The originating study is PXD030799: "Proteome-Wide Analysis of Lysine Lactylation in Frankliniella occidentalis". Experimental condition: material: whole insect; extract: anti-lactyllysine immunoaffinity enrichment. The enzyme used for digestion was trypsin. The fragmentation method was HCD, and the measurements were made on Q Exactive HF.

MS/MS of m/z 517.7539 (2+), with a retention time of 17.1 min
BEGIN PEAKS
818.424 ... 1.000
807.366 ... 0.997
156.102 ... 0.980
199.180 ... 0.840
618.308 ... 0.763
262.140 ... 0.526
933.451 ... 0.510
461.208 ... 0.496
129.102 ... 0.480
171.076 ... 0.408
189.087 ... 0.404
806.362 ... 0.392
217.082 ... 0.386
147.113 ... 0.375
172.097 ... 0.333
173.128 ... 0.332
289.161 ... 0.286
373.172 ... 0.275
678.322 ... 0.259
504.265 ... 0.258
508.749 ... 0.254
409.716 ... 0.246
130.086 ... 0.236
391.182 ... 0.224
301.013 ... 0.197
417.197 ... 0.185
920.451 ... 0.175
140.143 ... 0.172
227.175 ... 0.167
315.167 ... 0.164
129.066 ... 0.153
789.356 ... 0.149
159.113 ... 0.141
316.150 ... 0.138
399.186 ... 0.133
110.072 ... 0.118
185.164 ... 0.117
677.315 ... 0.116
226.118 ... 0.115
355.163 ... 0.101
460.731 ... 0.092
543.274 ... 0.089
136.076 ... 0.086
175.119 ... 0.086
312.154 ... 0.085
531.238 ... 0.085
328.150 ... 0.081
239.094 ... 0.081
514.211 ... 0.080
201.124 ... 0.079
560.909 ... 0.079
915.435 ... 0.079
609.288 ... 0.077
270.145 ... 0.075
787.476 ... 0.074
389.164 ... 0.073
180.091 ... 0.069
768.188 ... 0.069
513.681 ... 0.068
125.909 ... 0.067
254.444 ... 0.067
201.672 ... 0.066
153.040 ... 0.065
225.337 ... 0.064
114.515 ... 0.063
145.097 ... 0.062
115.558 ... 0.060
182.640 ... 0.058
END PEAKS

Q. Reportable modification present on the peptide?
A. Yes, list lactylation on K3.

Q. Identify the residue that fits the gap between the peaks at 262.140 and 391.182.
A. For a gap of 129.042, the match is glutamate (E), with residue mass 129.043.

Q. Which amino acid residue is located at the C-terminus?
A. Lysine, i.e. K.

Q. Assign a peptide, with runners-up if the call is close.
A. TDK(+72.02)NLEDK
Conf.: 90%

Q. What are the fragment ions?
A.
129.102  y1-H2O
130.086  y1-NH3
147.113  y1
189.087  a2
217.082  b2
262.140  y2
373.172  y3-H2O
391.182  y3
399.186  b3-H2O
409.716  y6^2
417.197  b3
504.265  y4
508.749  precursor-H2O^2
514.211  b4-NH3
531.238  b4
543.274  DK(+72.02)NL internal
618.308  y5
818.424  y6
915.435  y7-H2O
933.451  y7

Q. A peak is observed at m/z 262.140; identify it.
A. Assignment for m/z 262.140: y2, i.e. the last 2 residues (DK), charge 1+.